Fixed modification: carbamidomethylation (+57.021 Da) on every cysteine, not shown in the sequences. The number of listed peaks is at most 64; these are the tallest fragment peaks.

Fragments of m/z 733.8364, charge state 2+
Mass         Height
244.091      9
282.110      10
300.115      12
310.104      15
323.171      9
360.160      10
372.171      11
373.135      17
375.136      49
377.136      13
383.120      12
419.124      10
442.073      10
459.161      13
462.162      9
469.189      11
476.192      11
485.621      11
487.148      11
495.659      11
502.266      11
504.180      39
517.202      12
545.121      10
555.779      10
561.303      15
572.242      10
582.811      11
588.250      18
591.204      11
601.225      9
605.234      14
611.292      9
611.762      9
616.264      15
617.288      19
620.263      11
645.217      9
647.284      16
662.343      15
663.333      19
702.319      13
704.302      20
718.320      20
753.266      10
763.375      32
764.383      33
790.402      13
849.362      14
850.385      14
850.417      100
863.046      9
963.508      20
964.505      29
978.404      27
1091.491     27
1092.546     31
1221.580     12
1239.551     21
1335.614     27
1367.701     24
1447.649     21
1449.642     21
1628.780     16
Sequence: MNEELSTTDEAVK
Chance of being right: 99%
Theoretical neutral mass: 1465.6606 Da; Precursor mass error: -1.6 ppm; Matched intensity: 34%; Bonds covered: 7 of 12; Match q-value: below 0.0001; Protein: Ubp5-interacting protein ftp105 (ftp105, O13776); Location: 804-816; Protein's organism: Schizosaccharomyces pombe; Neutral mass: 1465.658 Da
Assignments:
int(NEE): 373.14
b3: 375.14
b4-NH3: 487.15
b4: 504.18
y11++: 611.29
y6: 662.34
b6: 704.30
y7: 763.38
y8: 850.42
y9: 963.51
y10: 1092.55
y11: 1221.58
y12: 1335.61

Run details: The sample was obtained from Schizosaccharomyces pombe 927. Peptides were generated by digestion with trypsin. Mass spectrometer used: timsTOF Pro.